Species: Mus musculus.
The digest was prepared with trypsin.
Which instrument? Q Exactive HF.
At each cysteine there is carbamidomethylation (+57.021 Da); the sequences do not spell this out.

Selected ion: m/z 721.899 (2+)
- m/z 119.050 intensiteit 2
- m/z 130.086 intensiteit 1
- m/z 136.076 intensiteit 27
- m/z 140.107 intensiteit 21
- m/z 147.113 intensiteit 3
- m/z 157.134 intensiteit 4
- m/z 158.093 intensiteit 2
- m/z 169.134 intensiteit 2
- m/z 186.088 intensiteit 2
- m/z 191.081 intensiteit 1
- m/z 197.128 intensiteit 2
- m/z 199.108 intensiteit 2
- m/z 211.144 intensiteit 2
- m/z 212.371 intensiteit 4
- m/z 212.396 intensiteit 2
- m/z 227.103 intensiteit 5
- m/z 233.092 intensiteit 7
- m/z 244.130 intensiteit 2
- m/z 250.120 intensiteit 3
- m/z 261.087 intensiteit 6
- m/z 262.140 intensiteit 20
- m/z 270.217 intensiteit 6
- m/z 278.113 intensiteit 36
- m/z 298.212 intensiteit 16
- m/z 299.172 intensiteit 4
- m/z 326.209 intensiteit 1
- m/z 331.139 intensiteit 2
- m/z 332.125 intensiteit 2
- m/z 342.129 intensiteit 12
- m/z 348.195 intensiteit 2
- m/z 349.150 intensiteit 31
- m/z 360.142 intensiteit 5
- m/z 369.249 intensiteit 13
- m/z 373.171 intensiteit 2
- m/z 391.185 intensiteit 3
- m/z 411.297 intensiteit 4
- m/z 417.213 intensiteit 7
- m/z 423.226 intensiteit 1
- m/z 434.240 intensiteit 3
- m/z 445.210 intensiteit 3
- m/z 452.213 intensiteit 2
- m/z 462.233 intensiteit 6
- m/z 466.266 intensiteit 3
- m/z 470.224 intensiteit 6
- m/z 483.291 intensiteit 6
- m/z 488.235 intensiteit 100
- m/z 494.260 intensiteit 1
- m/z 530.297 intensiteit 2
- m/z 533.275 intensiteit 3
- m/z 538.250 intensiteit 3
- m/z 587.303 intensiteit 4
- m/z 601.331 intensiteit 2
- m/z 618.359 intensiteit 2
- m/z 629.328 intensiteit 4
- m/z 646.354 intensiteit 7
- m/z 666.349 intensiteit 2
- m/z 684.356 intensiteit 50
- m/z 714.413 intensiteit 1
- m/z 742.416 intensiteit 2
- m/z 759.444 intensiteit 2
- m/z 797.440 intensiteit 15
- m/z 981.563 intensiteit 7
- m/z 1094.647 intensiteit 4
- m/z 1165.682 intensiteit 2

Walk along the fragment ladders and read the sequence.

The precursor appears at m/z 721.899 with charge 2+; its neutral mass is 1441.783 Da.

y ions: C-terminus first, starting mass water plus a proton (19.018):
y1 147.113: +128.095 = K
y2 262.140: +115.027 = D
y3 391.185: +129.045 = E
y4 488.235: +97.050 = P
y5 587.303: +99.068 = V
y6 684.356: +97.053 = P
y7 797.440: +113.084 = L/I
y? 981.563: +184.123 = a gap, perhaps A + L/I
y? 1094.647: +113.084 = L/I
y? 1165.682: +71.035 = A
Whole peptide (MH+) minus the last y ion: 277.11 = a gap, perhaps N + Y

b ions, from the N-terminus, starting at a proton (1.007):
b2 278.113: +277.106 = a gap, perhaps N + Y
b3 349.150: +71.037 = A
b4 462.233: +113.083 = L/I
b? 646.354: +184.121 = a gap, perhaps A + L/I
b? 759.444: +113.090 = L/I

These steps get as far as <277.106>AL<184.121>LPVPEDK, leaving the gaps open. Leu and Ile weigh the same, so both are written L.

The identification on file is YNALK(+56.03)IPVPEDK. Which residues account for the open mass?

277.106 Da is YN, whose residues add up to 277.106.
184.121 Da is K(+56.03), whose residues add up to 184.121.
Total: 1441.782 Da calculated, 1441.783 Da from the precursor.

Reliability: 90%
Interpreted peaks: y1-NH3 at 130.086, imm Y at 136.076, y1 at 147.113, internal NA-CO at 158.093, internal PV-CO at 169.134, internal NA at 186.088, internal PV at 197.128, internal PE-CO at 199.108, internal IP at 211.144, internal PE at 227.103, y2-H2O at 244.130, a2 at 250.120, b2-NH3 at 261.087, y2 at 262.140, internal LK(+56.03)-CO at 270.217, b2 at 278.113, internal LK(+56.03) at 298.212, internal NAL at 299.172, b3-H2O at 331.139, b3-NH3 at 332.125, internal PED at 342.129, b3 at 349.150, internal ALK(+56.03) at 369.249, y3-H2O at 373.171, y3 at 391.185, internal LK(+56.03)I at 411.297, internal PVPE at 423.226, a4 at 434.240, b4-NH3 at 445.210, b4 at 462.233, y4-H2O at 470.224, internal NALK(+56.03) at 483.291, y4 at 488.235, internal PVPED at 538.250, y5 at 587.303, a5 at 618.359, b5-NH3 at 629.328, b5 at 646.354, y6-H2O at 666.349, y6 at 684.356, b6-NH3 at 742.416, b6 at 759.444, y7 at 797.440, y8 at 981.563, y9 at 1094.647, y10 at 1165.682